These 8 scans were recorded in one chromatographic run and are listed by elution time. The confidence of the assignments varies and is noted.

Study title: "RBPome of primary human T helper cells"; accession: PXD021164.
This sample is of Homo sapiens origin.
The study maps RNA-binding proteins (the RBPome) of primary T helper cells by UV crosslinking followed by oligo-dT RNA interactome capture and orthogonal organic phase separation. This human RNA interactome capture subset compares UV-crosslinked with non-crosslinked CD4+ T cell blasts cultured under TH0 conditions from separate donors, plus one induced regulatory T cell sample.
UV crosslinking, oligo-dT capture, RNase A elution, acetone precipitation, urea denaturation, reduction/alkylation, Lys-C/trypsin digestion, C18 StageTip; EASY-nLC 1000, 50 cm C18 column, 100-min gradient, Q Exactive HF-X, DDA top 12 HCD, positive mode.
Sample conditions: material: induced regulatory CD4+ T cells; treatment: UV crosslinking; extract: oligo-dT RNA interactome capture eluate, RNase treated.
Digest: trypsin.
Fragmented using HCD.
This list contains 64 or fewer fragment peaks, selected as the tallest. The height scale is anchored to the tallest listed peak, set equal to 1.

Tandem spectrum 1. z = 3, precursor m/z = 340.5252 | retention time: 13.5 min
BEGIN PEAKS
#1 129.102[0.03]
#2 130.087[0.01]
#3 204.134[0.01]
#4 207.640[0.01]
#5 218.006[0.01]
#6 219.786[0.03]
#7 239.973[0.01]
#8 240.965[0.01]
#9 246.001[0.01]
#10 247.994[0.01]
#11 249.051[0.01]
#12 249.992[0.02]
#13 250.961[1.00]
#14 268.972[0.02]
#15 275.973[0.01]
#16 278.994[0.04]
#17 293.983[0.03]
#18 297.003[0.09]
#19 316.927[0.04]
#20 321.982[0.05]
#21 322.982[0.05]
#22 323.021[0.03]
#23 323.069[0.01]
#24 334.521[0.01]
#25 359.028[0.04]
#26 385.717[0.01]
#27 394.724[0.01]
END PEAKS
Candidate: EH(+57.02)KPGPIGK [unlikely]
Measured neutral mass: 1018.554 Da
Peak annotations:
BEGIN PEAKS
#1 129.102[0.03] [y1-18]
#2 130.087[0.01] [y1-17]
#3 204.134[0.01] [y2]
#4 207.640[0.01] [y4(2+)]
#5 218.006[0.01] [?]
#6 219.786[0.03] [?]
#7 239.973[0.01] [?]
#8 240.965[0.01] [?]
#9 246.001[0.01] [?]
#10 247.994[0.01] [?]
#11 249.051[0.01] [?]
#12 249.992[0.02] [?]
#13 250.961[1.00] [?]
#14 268.972[0.02] [?]
#15 275.973[0.01] [?]
#16 278.994[0.04] [?]
#17 293.983[0.03] [?]
#18 297.003[0.09] [?]
#19 316.927[0.04] [?]
#20 321.982[0.05] [?]
#21 322.982[0.05] [?]
#22 323.021[0.03] [?]
#23 323.069[0.01] [?]
#24 334.521[0.01] [prec-18(3+)]
#25 359.028[0.04] [?]
#26 385.717[0.01] [?]
#27 394.724[0.01] [?]
END PEAKS

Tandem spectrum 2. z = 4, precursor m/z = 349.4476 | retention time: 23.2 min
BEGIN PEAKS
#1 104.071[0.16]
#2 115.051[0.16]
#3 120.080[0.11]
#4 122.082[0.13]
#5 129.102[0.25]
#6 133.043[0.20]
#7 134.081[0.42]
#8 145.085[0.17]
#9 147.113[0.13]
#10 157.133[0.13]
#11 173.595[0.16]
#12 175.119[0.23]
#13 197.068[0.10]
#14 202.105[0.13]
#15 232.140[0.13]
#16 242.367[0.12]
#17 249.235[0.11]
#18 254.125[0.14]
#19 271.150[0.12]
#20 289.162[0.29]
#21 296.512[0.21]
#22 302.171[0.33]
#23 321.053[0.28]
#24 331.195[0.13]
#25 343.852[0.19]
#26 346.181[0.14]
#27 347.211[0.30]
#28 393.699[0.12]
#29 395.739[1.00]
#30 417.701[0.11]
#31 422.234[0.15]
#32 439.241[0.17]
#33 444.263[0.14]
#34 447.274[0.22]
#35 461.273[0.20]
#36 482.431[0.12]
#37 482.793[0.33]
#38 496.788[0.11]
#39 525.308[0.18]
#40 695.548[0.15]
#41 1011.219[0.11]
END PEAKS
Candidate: NRPAIAR(+14.02)GAAGGGGR [probable]
Share of listed intensity explained: 29%
Bonds covered: 9 of 14
From protein: THO complex subunit 4 (ALYREF, Q86V81)
Species: Homo sapiens
Measured neutral mass: 1393.761 Da
Residues whose order the peaks leave open: N1-R2, P3-A4, A6-A9
Peak annotations:
BEGIN PEAKS
#1 104.071[0.16] [?]
#2 115.051[0.16] [?]
#3 120.080[0.11] [?]
#4 122.082[0.13] [?]
#5 129.102[0.25] [?]
#6 133.043[0.20] [?]
#7 134.081[0.42] [?]
#8 145.085[0.17] [y3(2+)]
#9 147.113[0.13] [?]
#10 157.133[0.13] [?]
#11 173.595[0.16] [y4(2+)]
#12 175.119[0.23] [y1]
#13 197.068[0.10] [?]
#14 202.105[0.13] [y5(2+)]
#15 232.140[0.13] [y2]
#16 242.367[0.12] [?]
#17 249.235[0.11] [?]
#18 254.125[0.14] [b2-17]
#19 271.150[0.12] [b2]
#20 289.162[0.29] [y3]
#21 296.512[0.21] [?]
#22 302.171[0.33] [?]
#23 321.053[0.28] [?]
#24 331.195[0.13] [?]
#25 343.852[0.19] [?]
#26 346.181[0.14] [y4]
#27 347.211[0.30] [?]
#28 393.699[0.12] [?]
#29 395.739[1.00] [?]
#30 417.701[0.11] [?]
#31 422.234[0.15] [y10(2+)]
#32 439.241[0.17] [b4]
#33 444.263[0.14] [?]
#34 447.274[0.22] [?]
#35 461.273[0.20] [b9(2+)]
#36 482.431[0.12] [?]
#37 482.793[0.33] [?]
#38 496.788[0.11] [b10(2+)]
#39 525.308[0.18] [b11(2+)]
#40 695.548[0.15] [?]
#41 1011.219[0.11] [?]
END PEAKS

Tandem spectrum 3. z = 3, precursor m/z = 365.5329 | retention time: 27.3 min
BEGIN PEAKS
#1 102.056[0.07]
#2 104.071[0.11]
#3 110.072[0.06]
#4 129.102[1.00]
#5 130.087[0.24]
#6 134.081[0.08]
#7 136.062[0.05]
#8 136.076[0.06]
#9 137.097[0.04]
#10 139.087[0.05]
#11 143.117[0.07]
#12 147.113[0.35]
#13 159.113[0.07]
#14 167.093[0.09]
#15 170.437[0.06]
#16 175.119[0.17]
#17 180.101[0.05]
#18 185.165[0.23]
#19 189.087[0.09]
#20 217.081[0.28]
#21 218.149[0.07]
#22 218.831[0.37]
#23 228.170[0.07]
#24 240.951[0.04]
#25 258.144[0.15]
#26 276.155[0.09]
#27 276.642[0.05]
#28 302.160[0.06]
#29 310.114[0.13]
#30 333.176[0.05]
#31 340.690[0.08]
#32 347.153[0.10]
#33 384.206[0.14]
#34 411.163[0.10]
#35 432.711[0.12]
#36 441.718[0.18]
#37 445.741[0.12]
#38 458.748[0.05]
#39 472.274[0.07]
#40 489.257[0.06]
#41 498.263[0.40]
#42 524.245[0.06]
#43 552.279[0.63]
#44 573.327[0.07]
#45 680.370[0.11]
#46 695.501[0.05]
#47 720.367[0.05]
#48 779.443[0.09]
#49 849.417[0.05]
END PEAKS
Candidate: VIDH(+57.02)TPVEK [likely]
Measured neutral mass: 1093.577 Da
Peak annotations:
BEGIN PEAKS
#1 102.056[0.07] [Imm-E]
#2 104.071[0.11] [?]
#3 110.072[0.06] [Imm-H]
#4 129.102[1.00] [y1-18]
#5 130.087[0.24] [y1-17]
#6 134.081[0.08] [?]
#7 136.062[0.05] [?]
#8 136.076[0.06] [?]
#9 137.097[0.04] [?]
#10 139.087[0.05] [?]
#11 143.117[0.07] [?]
#12 147.113[0.35] [y1]
#13 159.113[0.07] [?]
#14 167.093[0.09] [?]
#15 170.437[0.06] [?]
#16 175.119[0.17] [?]
#17 180.101[0.05] [?]
#18 185.165[0.23] [a2]
#19 189.087[0.09] [?]
#20 217.081[0.28] [?]
#21 218.149[0.07] [?]
#22 218.831[0.37] [?]
#23 228.170[0.07] [?]
#24 240.951[0.04] [?]
#25 258.144[0.15] [y2-18]
#26 276.155[0.09] [y2]
#27 276.642[0.05] [?]
#28 302.160[0.06] [?]
#29 310.114[0.13] [?]
#30 333.176[0.05] [?]
#31 340.690[0.08] [?]
#32 347.153[0.10] [?]
#33 384.206[0.14] [y6(2+)]
#34 411.163[0.10] [DH(+57.02)T internal]
#35 432.711[0.12] [y7-18(2+)]
#36 441.718[0.18] [y7(2+)]
#37 445.741[0.12] [?]
#38 458.748[0.05] [?]
#39 472.274[0.07] [y4]
#40 489.257[0.06] [y8-18(2+)]
#41 498.263[0.40] [y8(2+)]
#42 524.245[0.06] [IDH(+57.02)T internal]
#43 552.279[0.63] [?]
#44 573.327[0.07] [y5]
#45 680.370[0.11] [?]
#46 695.501[0.05] [?]
#47 720.367[0.05] [b6]
#48 779.443[0.09] [?]
#49 849.417[0.05] [?]
END PEAKS

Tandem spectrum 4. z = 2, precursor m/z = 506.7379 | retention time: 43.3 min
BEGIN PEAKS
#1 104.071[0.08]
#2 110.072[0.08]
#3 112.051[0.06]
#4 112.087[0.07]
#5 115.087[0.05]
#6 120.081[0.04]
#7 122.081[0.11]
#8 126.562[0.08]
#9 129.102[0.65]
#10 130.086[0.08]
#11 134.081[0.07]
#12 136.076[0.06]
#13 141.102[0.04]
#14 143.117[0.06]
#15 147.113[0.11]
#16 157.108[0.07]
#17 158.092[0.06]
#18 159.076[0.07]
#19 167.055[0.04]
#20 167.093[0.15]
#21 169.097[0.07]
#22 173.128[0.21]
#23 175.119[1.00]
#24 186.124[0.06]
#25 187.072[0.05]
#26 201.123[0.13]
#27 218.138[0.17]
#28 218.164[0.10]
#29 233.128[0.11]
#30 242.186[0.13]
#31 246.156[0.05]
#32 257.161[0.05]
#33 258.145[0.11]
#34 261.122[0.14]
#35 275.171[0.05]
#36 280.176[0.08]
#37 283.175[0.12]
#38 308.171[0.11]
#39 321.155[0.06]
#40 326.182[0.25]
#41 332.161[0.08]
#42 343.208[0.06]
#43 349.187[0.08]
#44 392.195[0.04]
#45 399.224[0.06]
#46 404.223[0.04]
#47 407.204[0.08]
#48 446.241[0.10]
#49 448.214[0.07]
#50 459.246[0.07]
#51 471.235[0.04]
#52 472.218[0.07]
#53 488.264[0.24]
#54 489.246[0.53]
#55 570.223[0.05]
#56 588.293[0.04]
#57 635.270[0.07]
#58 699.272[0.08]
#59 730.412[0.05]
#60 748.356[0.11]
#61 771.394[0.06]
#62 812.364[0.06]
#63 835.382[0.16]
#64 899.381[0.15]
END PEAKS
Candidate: ISLEM(+31.99)MEK [unlikely]; else ISLEMM(+31.99)EK [unlikely]
Too few site-determining ions to place the modification firmly.
Measured neutral mass: 1011.461 Da
Peak annotations for the first candidate:
BEGIN PEAKS
#1 104.071[0.08] [?]
#2 110.072[0.08] [?]
#3 112.051[0.06] [?]
#4 112.087[0.07] [?]
#5 115.087[0.05] [?]
#6 120.081[0.04] [?]
#7 122.081[0.11] [?]
#8 126.562[0.08] [?]
#9 129.102[0.65] [y1-18]
#10 130.086[0.08] [y1-17]
#11 134.081[0.07] [?]
#12 136.076[0.06] [?]
#13 141.102[0.04] [?]
#14 143.117[0.06] [?]
#15 147.113[0.11] [y1]
#16 157.108[0.07] [?]
#17 158.092[0.06] [?]
#18 159.076[0.07] [?]
#19 167.055[0.04] [?]
#20 167.093[0.15] [?]
#21 169.097[0.07] [?]
#22 173.128[0.21] [a2]
#23 175.119[1.00] [?]
#24 186.124[0.06] [?]
#25 187.072[0.05] [?]
#26 201.123[0.13] [b2]
#27 218.138[0.17] [?]
#28 218.164[0.10] [?]
#29 233.128[0.11] [?]
#30 242.186[0.13] [?]
#31 246.156[0.05] [?]
#32 257.161[0.05] [?]
#33 258.145[0.11] [y2-18]
#34 261.122[0.14] [?]
#35 275.171[0.05] [?]
#36 280.176[0.08] [?]
#37 283.175[0.12] [?]
#38 308.171[0.11] [?]
#39 321.155[0.06] [?]
#40 326.182[0.25] [?]
#41 332.161[0.08] [?]
#42 343.208[0.06] [?]
#43 349.187[0.08] [?]
#44 392.195[0.04] [?]
#45 399.224[0.06] [?]
#46 404.223[0.04] [?]
#47 407.204[0.08] [y3]
#48 446.241[0.10] [?]
#49 448.214[0.07] [?]
#50 459.246[0.07] [?]
#51 471.235[0.04] [?]
#52 472.218[0.07] [?]
#53 488.264[0.24] [?]
#54 489.246[0.53] [?]
#55 570.223[0.05] [y4]
#56 588.293[0.04] [?]
#57 635.270[0.07] [?]
#58 699.272[0.08] [y5]
#59 730.412[0.05] [?]
#60 748.356[0.11] [?]
#61 771.394[0.06] [?]
#62 812.364[0.06] [y6]
#63 835.382[0.16] [?]
#64 899.381[0.15] [y7]
END PEAKS

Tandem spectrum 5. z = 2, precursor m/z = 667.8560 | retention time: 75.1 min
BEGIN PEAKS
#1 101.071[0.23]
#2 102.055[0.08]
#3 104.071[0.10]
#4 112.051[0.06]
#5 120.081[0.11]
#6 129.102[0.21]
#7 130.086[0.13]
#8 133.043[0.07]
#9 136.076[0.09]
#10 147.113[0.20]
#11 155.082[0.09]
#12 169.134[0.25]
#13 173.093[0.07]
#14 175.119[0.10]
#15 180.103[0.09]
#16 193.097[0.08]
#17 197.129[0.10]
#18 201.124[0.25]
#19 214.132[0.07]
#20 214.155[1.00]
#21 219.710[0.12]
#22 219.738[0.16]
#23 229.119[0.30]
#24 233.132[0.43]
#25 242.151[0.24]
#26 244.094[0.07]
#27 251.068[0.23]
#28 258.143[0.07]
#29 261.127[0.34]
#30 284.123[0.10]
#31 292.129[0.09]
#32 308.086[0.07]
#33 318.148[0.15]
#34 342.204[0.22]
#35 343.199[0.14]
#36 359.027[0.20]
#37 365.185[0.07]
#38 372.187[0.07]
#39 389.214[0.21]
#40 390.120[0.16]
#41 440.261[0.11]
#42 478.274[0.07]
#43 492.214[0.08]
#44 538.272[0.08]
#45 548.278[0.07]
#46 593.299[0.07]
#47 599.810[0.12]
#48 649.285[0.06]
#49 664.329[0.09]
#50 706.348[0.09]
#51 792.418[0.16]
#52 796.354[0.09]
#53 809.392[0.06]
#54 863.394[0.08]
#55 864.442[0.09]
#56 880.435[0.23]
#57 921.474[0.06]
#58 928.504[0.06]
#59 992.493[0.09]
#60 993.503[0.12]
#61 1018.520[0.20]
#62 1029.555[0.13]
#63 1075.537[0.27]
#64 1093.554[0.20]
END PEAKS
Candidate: (+57.02)-AITGASLADIM(+15.99)AK [unlikely]
Measured neutral mass: 1333.697 Da
Peak annotations:
BEGIN PEAKS
#1 101.071[0.23] [a1]
#2 102.055[0.08] [?]
#3 104.071[0.10] [?]
#4 112.051[0.06] [?]
#5 120.081[0.11] [?]
#6 129.102[0.21] [y1-18]
#7 130.086[0.13] [y1-17]
#8 133.043[0.07] [?]
#9 136.076[0.09] [?]
#10 147.113[0.20] [y1]
#11 155.082[0.09] [?]
#12 169.134[0.25] [?]
#13 173.093[0.07] [?]
#14 175.119[0.10] [?]
#15 180.103[0.09] [?]
#16 193.097[0.08] [?]
#17 197.129[0.10] [?]
#18 201.124[0.25] [y2-17]
#19 214.132[0.07] [?]
#20 214.155[1.00] [a2]
#21 219.710[0.12] [?]
#22 219.738[0.16] [?]
#23 229.119[0.30] [?]
#24 233.132[0.43] [?]
#25 242.151[0.24] [b2]
#26 244.094[0.07] [?]
#27 251.068[0.23] [?]
#28 258.143[0.07] [?]
#29 261.127[0.34] [?]
#30 284.123[0.10] [?]
#31 292.129[0.09] [?]
#32 308.086[0.07] [?]
#33 318.148[0.15] [?]
#34 342.204[0.22] [?]
#35 343.199[0.14] [b3]
#36 359.027[0.20] [?]
#37 365.185[0.07] [y3]
#38 372.187[0.07] [?]
#39 389.214[0.21] [y7(2+)]
#40 390.120[0.16] [?]
#41 440.261[0.11] [?]
#42 478.274[0.07] [y4]
#43 492.214[0.08] [?]
#44 538.272[0.08] [y11-18(2+)]
#45 548.278[0.07] [?]
#46 593.299[0.07] [y5]
#47 599.810[0.12] [?]
#48 649.285[0.06] [?]
#49 664.329[0.09] [y6]
#50 706.348[0.09] [?]
#51 792.418[0.16] [?]
#52 796.354[0.09] [?]
#53 809.392[0.06] [?]
#54 863.394[0.08] [?]
#55 864.442[0.09] [y8]
#56 880.435[0.23] [?]
#57 921.474[0.06] [?]
#58 928.504[0.06] [?]
#59 992.493[0.09] [y10]
#60 993.503[0.12] [y10 13C]
#61 1018.520[0.20] [?]
#62 1029.555[0.13] [y11-64]
#63 1075.537[0.27] [y11-18]
#64 1093.554[0.20] [y11]
END PEAKS

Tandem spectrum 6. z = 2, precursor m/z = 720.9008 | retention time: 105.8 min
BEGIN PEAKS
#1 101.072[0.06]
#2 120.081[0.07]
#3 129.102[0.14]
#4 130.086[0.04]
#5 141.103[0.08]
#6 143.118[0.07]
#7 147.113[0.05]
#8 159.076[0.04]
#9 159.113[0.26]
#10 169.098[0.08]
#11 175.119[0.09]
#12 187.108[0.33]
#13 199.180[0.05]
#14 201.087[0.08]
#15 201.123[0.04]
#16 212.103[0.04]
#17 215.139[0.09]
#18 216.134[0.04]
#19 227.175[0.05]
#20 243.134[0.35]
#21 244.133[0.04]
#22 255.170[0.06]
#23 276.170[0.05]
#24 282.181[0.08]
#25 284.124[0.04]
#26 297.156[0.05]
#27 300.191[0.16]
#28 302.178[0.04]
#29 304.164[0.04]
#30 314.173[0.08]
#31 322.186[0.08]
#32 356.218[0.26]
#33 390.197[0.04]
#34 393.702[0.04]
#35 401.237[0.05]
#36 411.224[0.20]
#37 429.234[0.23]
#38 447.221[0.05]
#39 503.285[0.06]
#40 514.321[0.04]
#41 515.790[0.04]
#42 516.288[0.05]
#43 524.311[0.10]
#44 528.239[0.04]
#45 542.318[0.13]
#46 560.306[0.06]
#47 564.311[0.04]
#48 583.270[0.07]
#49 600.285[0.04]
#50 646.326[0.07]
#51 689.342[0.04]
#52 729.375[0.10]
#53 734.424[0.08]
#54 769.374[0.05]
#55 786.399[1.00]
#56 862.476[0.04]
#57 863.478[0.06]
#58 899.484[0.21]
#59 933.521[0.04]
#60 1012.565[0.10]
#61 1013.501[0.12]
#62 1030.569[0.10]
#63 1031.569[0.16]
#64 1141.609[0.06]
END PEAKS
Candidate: SVLELIPELNE(+57.02)K [possible]; else SVLELIPE(+57.02)LNEK [unlikely]
Too few site-determining ions to place the modification firmly.
Measured neutral mass: 1439.787 Da
Peak annotations for the first candidate:
BEGIN PEAKS
#1 101.072[0.06] [?]
#2 120.081[0.07] [?]
#3 129.102[0.14] [y1-18]
#4 130.086[0.04] [y1-17]
#5 141.103[0.08] [?]
#6 143.118[0.07] [?]
#7 147.113[0.05] [y1]
#8 159.076[0.04] [?]
#9 159.113[0.26] [a2]
#10 169.098[0.08] [b2-18]
#11 175.119[0.09] [?]
#12 187.108[0.33] [b2]
#13 199.180[0.05] [LI-28 internal]
#14 201.087[0.08] [?]
#15 201.123[0.04] [?]
#16 212.103[0.04] [?]
#17 215.139[0.09] [LE-28 internal]
#18 216.134[0.04] [?]
#19 227.175[0.05] [LI internal]
#20 243.134[0.35] [LE internal]
#21 244.133[0.04] [?]
#22 255.170[0.06] [?]
#23 276.170[0.05] [?]
#24 282.181[0.08] [b3-18]
#25 284.124[0.04] [?]
#26 297.156[0.05] [?]
#27 300.191[0.16] [b3]
#28 302.178[0.04] [?]
#29 304.164[0.04] [?]
#30 314.173[0.08] [?]
#31 322.186[0.08] [?]
#32 356.218[0.26] [LEL internal]
#33 390.197[0.04] [?]
#34 393.702[0.04] [y6(2+)]
#35 401.237[0.05] [a4]
#36 411.224[0.20] [b4-18]
#37 429.234[0.23] [b4]
#38 447.221[0.05] [y3]
#39 503.285[0.06] [?]
#40 514.321[0.04] [a5]
#41 515.790[0.04] [?]
#42 516.288[0.05] [?]
#43 524.311[0.10] [b5-18]
#44 528.239[0.04] [?]
#45 542.318[0.13] [b5]
#46 560.306[0.06] [y4]
#47 564.311[0.04] [?]
#48 583.270[0.07] [?]
#49 600.285[0.04] [?]
#50 646.326[0.07] [?]
#51 689.342[0.04] [y5]
#52 729.375[0.10] [?]
#53 734.424[0.08] [?]
#54 769.374[0.05] [y6-17]
#55 786.399[1.00] [y6]
#56 862.476[0.04] [?]
#57 863.478[0.06] [b8-18]
#58 899.484[0.21] [y7]
#59 933.521[0.04] [?]
#60 1012.565[0.10] [y8]
#61 1013.501[0.12] [?]
#62 1030.569[0.10] [?]
#63 1031.569[0.16] [?]
#64 1141.609[0.06] [y9]
END PEAKS

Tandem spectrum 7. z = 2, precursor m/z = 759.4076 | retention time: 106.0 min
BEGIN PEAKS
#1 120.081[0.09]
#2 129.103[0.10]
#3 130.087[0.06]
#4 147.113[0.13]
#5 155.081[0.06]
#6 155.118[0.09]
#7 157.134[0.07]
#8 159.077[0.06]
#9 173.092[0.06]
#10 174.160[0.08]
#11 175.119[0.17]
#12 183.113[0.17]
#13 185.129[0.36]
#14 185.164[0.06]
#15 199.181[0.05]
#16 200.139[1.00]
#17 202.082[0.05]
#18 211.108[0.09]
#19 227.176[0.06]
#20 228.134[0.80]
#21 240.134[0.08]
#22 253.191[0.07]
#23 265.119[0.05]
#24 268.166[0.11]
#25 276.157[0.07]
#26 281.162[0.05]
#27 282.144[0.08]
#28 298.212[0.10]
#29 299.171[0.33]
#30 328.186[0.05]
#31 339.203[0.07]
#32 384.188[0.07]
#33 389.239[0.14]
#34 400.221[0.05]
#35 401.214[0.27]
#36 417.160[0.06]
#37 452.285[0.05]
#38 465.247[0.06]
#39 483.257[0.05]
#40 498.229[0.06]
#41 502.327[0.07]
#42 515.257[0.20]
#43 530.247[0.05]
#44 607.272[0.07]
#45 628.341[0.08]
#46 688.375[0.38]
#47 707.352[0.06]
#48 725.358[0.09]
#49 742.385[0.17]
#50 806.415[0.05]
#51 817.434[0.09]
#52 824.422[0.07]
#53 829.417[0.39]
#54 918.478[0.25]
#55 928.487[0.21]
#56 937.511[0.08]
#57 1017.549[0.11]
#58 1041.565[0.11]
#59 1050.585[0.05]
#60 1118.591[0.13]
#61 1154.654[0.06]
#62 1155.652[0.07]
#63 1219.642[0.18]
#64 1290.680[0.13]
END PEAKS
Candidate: NLATTVTEE(+57.02)ILEK [unlikely]; else NLATTVTE(+57.02)EILEK [unlikely]
Too few site-determining ions to place the modification firmly.
Measured neutral mass: 1516.801 Da
Peak annotations for the first candidate:
BEGIN PEAKS
#1 120.081[0.09] [?]
#2 129.103[0.10] [y1-18]
#3 130.087[0.06] [y1-17]
#4 147.113[0.13] [y1]
#5 155.081[0.06] [AT-18 internal]
#6 155.118[0.09] [?]
#7 157.134[0.07] [LA-28 internal]
#8 159.077[0.06] [?]
#9 173.092[0.06] [AT internal]
#10 174.160[0.08] [?]
#11 175.119[0.17] [?]
#12 183.113[0.17] [?]
#13 185.129[0.36] [LA internal]
#14 185.164[0.06] [?]
#15 199.181[0.05] [IL-28 internal]
#16 200.139[1.00] [a2]
#17 202.082[0.05] [?]
#18 211.108[0.09] [b2-17]
#19 227.176[0.06] [IL internal]
#20 228.134[0.80] [b2]
#21 240.134[0.08] [?]
#22 253.191[0.07] [?]
#23 265.119[0.05] [?]
#24 268.166[0.11] [?]
#25 276.157[0.07] [y2]
#26 281.162[0.05] [b3-18]
#27 282.144[0.08] [b3-17]
#28 298.212[0.10] [?]
#29 299.171[0.33] [b3]
#30 328.186[0.05] [?]
#31 339.203[0.07] [?]
#32 384.188[0.07] [?]
#33 389.239[0.14] [y3]
#34 400.221[0.05] [b4]
#35 401.214[0.27] [?]
#36 417.160[0.06] [TEE(+57.02) internal]
#37 452.285[0.05] [?]
#38 465.247[0.06] [?]
#39 483.257[0.05] [b5-18]
#40 498.229[0.06] [?]
#41 502.327[0.07] [y4]
#42 515.257[0.20] [?]
#43 530.247[0.05] [TEE(+57.02)I internal]
#44 607.272[0.07] [?]
#45 628.341[0.08] [?]
#46 688.375[0.38] [?]
#47 707.352[0.06] [?]
#48 725.358[0.09] [?]
#49 742.385[0.17] [?]
#50 806.415[0.05] [?]
#51 817.434[0.09] [y6]
#52 824.422[0.07] [?]
#53 829.417[0.39] [?]
#54 918.478[0.25] [y7]
#55 928.487[0.21] [?]
#56 937.511[0.08] [?]
#57 1017.549[0.11] [y8]
#58 1041.565[0.11] [?]
#59 1050.585[0.05] [?]
#60 1118.591[0.13] [y9]
#61 1154.654[0.06] [?]
#62 1155.652[0.07] [?]
#63 1219.642[0.18] [y10]
#64 1290.680[0.13] [y11]
END PEAKS

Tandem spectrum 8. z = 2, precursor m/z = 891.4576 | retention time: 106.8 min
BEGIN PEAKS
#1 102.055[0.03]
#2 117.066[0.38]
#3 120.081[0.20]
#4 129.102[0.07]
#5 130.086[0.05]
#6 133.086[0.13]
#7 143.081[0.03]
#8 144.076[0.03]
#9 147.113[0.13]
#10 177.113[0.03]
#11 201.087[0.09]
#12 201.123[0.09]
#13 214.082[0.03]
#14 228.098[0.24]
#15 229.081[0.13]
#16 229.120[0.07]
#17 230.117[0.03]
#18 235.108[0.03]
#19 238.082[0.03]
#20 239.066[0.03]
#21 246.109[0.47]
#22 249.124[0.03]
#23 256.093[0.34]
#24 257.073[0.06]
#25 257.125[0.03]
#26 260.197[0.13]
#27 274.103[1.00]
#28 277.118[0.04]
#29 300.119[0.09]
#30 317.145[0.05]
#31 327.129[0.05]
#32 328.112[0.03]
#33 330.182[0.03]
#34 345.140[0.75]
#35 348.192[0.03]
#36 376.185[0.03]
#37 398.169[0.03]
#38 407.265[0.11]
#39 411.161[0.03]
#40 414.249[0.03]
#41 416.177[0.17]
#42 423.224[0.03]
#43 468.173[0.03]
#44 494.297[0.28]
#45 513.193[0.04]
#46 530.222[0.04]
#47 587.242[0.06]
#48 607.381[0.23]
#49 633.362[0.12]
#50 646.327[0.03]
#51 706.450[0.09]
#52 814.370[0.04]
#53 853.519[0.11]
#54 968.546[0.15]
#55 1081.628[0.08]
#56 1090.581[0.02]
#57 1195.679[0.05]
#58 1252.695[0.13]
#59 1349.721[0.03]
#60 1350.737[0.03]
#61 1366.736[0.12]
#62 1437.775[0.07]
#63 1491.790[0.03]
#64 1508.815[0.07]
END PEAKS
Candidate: (+57.02)-SEAANGNLDFVLSFLK [unlikely]; else SE(+57.02)AANGNLDFVLSFLK [unlikely]
Too few site-determining ions to place the modification firmly.
Measured neutral mass: 1780.901 Da
Peak annotations for the first candidate:
BEGIN PEAKS
#1 102.055[0.03] [Imm-E]
#2 117.066[0.38] [a1]
#3 120.081[0.20] [Imm-F]
#4 129.102[0.07] [y1-18]
#5 130.086[0.05] [y1-17]
#6 133.086[0.13] [?]
#7 143.081[0.03] [AA internal]
#8 144.076[0.03] [?]
#9 147.113[0.13] [y1]
#10 177.113[0.03] [?]
#11 201.087[0.09] [EA internal]
#12 201.123[0.09] [LS internal]
#13 214.082[0.03] [?]
#14 228.098[0.24] [?]
#15 229.081[0.13] [?]
#16 229.120[0.07] [LD internal]
#17 230.117[0.03] [?]
#18 235.108[0.03] [SF internal]
#19 238.082[0.03] [?]
#20 239.066[0.03] [?]
#21 246.109[0.47] [a2]
#22 249.124[0.03] [?]
#23 256.093[0.34] [b2-18]
#24 257.073[0.06] [?]
#25 257.125[0.03] [AAN internal]
#26 260.197[0.13] [y2]
#27 274.103[1.00] [b2]
#28 277.118[0.04] [?]
#29 300.119[0.09] [?]
#30 317.145[0.05] [a3]
#31 327.129[0.05] [b3-18]
#32 328.112[0.03] [?]
#33 330.182[0.03] [LSF-18 internal]
#34 345.140[0.75] [b3]
#35 348.192[0.03] [LSF internal]
#36 376.185[0.03] [LDF internal]
#37 398.169[0.03] [b4-18]
#38 407.265[0.11] [y3]
#39 411.161[0.03] [?]
#40 414.249[0.03] [?]
#41 416.177[0.17] [b4]
#42 423.224[0.03] [?]
#43 468.173[0.03] [?]
#44 494.297[0.28] [y4]
#45 513.193[0.04] [b5-17]
#46 530.222[0.04] [b5]
#47 587.242[0.06] [b6]
#48 607.381[0.23] [y5]
#49 633.362[0.12] [?]
#50 646.327[0.03] [?]
#51 706.450[0.09] [y6]
#52 814.370[0.04] [b8]
#53 853.519[0.11] [y7]
#54 968.546[0.15] [y8]
#55 1081.628[0.08] [y9]
#56 1090.581[0.02] [?]
#57 1195.679[0.05] [y10]
#58 1252.695[0.13] [y11]
#59 1349.721[0.03] [y12-17]
#60 1350.737[0.03] [?]
#61 1366.736[0.12] [y12]
#62 1437.775[0.07] [y13]
#63 1491.790[0.03] [y14-17]
#64 1508.815[0.07] [y14]
END PEAKS